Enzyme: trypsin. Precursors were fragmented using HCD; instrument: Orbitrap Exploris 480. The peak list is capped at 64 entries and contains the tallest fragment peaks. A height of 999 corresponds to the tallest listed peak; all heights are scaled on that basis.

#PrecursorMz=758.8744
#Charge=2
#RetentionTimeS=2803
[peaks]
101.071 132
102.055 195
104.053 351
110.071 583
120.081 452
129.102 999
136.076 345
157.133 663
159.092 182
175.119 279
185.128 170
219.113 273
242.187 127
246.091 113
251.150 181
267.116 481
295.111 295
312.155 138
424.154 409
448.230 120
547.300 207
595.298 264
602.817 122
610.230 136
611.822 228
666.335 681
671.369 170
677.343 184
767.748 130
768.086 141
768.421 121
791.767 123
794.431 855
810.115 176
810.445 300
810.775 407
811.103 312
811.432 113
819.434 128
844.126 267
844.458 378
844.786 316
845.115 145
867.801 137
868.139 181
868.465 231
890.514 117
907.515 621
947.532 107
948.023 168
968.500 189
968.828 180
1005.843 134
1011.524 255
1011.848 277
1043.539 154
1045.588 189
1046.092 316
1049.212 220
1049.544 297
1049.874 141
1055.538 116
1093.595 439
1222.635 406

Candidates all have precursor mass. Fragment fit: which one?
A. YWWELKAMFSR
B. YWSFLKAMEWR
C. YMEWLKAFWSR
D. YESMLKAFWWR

Candidate C, YMEWLKAFWSR. Counting the matched b and y ions gives 2 for A, 2 for B, 14 for C and 2 for D.

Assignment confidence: confident, 99%
Fragment matches: 175.12 (y1); 448.23 (y3); 595.30 (y4); 666.34 (y5); 794.43 (y6); 907.52 (y7); 1093.60 (y8); 547.30 (y8^2); 1222.64 (y9); 611.82 (y9^2); 677.34 (y10^2); 295.11 (b2); 424.15 (b3); 610.23 (b4); 602.82 (y9-H2O^2); 267.12 (a2); 219.11 (AF internal); 242.19 (LK internal); 102.06 (immonium E); 104.05 (immonium M); 120.08 (immonium F); 136.08 (immonium Y); 159.09 (immonium W)